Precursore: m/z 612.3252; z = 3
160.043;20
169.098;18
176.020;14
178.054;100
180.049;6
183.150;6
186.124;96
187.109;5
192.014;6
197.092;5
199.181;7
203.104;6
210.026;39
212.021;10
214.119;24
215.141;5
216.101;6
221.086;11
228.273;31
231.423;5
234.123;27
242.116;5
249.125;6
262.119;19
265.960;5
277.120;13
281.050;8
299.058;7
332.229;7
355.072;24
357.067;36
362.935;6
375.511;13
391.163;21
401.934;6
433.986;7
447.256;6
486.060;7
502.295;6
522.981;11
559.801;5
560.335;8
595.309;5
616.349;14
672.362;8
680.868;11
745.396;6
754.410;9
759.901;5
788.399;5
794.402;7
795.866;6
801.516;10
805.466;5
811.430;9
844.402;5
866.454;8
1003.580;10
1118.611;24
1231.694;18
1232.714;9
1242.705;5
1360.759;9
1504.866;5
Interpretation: NVNFEIDSDLKLDGKK (confidence 0.99)
Modifications: none
Formula: C80H131N21O28
Calculated monoisotopic mass: 1833.9472 Da
Error: +3.6 ppm
Explained intensity: 34%
Bonds covered: 10 of 15
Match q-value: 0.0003
Precursor neutral mass: 1833.954 Da
Peak labels:
186.124,a2
214.119,b2
1118.611,y10
391.163,NFE internal
1231.694,y11
616.349,y11++
680.868,y12++
801.516,y7
1003.580,y9
811.430,y14++
754.410,y13++
560.335,y5
672.362,y12-NH3++
332.229,y3
745.396,y13-H2O++
502.295,y9++
447.256,y4
559.801,y10++
197.092,b2-NH3

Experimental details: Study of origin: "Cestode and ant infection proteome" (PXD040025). Species sampled: Temnothorax nylanderi. The study asks how the cestode Anomotaenia brevis changes its ant intermediate host Temnothorax nylanderi, which lives longer and changes behaviour and colour when infected. Haemolymph proteomes of infected ants and uninfected ants were compared to find parasite-secreted proteins and shifts in host proteins. Cleaved with trypsin. Acquisition details: instrument Q Exactive HF, fragmentation HCD.